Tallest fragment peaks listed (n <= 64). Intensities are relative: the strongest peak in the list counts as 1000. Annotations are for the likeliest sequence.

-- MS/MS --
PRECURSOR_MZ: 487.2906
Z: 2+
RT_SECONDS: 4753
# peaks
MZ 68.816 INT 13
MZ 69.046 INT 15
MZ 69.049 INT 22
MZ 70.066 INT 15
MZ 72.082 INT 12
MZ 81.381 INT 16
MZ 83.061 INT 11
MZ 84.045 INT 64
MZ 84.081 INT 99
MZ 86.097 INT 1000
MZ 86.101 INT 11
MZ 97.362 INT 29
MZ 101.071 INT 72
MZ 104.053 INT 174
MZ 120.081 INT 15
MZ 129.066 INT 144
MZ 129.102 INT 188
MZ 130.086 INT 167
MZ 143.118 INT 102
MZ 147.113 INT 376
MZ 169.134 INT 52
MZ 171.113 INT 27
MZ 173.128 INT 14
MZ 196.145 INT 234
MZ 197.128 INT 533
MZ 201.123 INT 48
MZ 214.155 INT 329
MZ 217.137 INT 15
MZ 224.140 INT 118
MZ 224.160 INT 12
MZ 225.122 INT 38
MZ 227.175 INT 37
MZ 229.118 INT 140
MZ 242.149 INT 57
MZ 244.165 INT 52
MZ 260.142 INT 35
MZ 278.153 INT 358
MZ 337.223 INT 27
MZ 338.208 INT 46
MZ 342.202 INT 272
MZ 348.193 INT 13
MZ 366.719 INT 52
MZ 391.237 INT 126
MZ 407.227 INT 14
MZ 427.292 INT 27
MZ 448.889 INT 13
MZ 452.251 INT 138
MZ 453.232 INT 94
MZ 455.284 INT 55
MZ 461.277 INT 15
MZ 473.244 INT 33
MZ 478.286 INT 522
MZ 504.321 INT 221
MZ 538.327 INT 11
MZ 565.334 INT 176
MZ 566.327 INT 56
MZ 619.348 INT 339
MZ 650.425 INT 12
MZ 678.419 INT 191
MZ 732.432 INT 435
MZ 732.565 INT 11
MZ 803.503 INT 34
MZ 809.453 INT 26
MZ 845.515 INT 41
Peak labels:
y1 +K: 147.11
y2 +M: 278.15
y3 +L: 391.24
y4 +L: 504.32
y5 +D: 619.35
y6 +L: 732.43
y6^2: 366.72
y7 +I: 845.52
b2 +QI: 242.15
y1-18: 129.10
y1-17: 130.09
y2-18: 260.14
b2-18: 224.14
b2-17: 225.12
b3-18: 337.22
b3-17: 338.21
b4-18: 452.25
b4-17: 453.23
b5-18: 565.33
b6-18: 678.42
b7-18: 809.45
a1: 101.07
a2: 214.16
precursor-18^2: 478.29
internal LD-28: 201.12
internal IL: 227.18
internal LD: 229.12
internal ILD: 342.20
internal ILDL: 455.28
internal DLLM: 473.24
Imm-Q-17: 84.05
Imm-K-17: 84.08
Imm-L/I: 86.10
Imm-M: 104.05
What it could be:
1. QILDLLMK, probability 99%
Molecular formula: C44H80N10O12S | Precursor error: -1.2 ppm | Bonds covered: 7 of 7 | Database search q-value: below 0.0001 | Protein match: ABC transporter related protein (Pden_1668, A1B2M1) | Position in protein: 191-198 | Taxon: Paracoccus denitrificans

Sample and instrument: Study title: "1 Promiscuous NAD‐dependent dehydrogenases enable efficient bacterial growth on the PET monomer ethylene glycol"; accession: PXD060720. The sample originates from Paracoccus denitrificans SD1. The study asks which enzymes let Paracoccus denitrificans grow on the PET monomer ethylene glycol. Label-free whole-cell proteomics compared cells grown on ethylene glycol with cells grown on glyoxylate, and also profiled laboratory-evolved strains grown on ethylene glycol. The sample: material: cells. Enzyme: trypsin. The measurements used Orbitrap Exploris 480 as the mass spectrometer and HCD for fragmentation.